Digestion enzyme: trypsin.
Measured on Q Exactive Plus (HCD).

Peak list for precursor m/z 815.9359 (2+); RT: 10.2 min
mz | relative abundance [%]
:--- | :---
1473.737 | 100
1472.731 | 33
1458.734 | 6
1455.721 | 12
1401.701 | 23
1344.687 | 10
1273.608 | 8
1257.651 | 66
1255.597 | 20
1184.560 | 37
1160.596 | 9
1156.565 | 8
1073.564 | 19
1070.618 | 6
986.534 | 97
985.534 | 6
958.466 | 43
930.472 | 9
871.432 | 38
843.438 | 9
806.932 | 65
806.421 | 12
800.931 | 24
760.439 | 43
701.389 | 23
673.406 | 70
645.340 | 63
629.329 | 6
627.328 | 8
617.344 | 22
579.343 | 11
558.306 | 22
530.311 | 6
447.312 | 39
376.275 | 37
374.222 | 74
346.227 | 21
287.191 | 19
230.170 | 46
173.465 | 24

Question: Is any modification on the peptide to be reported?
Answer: Yes: a TMT 6/10/11-plex tag on the N-terminus and a TMT 6/10/11-plex tag on K12.

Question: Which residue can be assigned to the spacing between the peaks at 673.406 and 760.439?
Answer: Peak-to-peak difference 87.033; matches serine (S), residue mass 87.032.

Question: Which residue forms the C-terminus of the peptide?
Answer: That is lysine (K).

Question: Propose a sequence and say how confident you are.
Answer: [TMT6plex]-GSPSSPESPEAK[TMT6plex]
Probability: 0.99

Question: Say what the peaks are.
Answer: {"intact tag": 230.170, "b1+": 287.191, "a2+": 346.227, "b2+": 374.222, "y1+": 376.275, "y2+": 447.312, "a4+": 530.311, "b4+": 558.306, "a5+": 617.344, "b5-H2O+": 627.328, "y10++": 629.329, "b5+": 645.340, "y4+": 673.406, "y5+": 760.439, "parent-H2O++": 806.932, "a7+": 843.438, "b7+": 871.432, "a8+": 930.472, "b8+": 958.466, "y7+": 986.534, "y8+": 1073.564, "a10+": 1156.565, "y9+": 1160.596, "b10+": 1184.560, "b11+": 1255.597, "y10+": 1257.651, "y11+": 1344.687}

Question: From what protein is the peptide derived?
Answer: NADPH:adrenodoxin oxidoreductase, mitochondrial (CTHT_0034180, G0S649, Chaetomium thermophilum), residues 252 to 263.

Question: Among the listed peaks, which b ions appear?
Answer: b1, b2, b4, b5, b7, b8, b10 and b11.